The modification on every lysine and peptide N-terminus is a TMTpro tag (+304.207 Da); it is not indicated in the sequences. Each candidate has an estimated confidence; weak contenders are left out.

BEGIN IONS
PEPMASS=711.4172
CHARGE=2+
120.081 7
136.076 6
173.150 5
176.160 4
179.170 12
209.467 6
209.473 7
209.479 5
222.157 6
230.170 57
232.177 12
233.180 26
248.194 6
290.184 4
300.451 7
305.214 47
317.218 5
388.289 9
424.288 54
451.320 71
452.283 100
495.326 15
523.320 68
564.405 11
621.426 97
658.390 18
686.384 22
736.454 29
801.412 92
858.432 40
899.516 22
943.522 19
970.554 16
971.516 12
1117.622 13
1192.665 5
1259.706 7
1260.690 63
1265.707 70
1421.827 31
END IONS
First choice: FAYDGLK, 0.99
Monoisotopic mass: 1420.8211 Da | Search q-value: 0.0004 | Protein's organism: Homo sapiens | Observed mass: 1420.820 Da | Order not shown by the fragments: none
Assigned peaks: 120.081 (immonium F), 136.076 (immonium Y), 305.214 (cleaved tag), 424.288 (a1), 451.320 (y1), 452.283 (b1), 495.326 (a2), 523.320 (b2), 564.405 (y2), 621.426 (y3), 658.390 (a3), 686.384 (b3), 736.454 (y4), 801.412 (b4), 858.432 (b5), 899.516 (y5), 943.522 (a6), 970.554 (y6), 971.516 (b6), 1421.827 (precursor)

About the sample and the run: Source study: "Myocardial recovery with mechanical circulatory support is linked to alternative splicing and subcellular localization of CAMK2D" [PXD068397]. Sampled organism(s): Homo sapiens. Protease: trypsin. The measurements were made on Q Exactive HF-X. These are deconvoluted peaks, so an ion of higher charge, the precursor included, can appear at its 1+ m/z.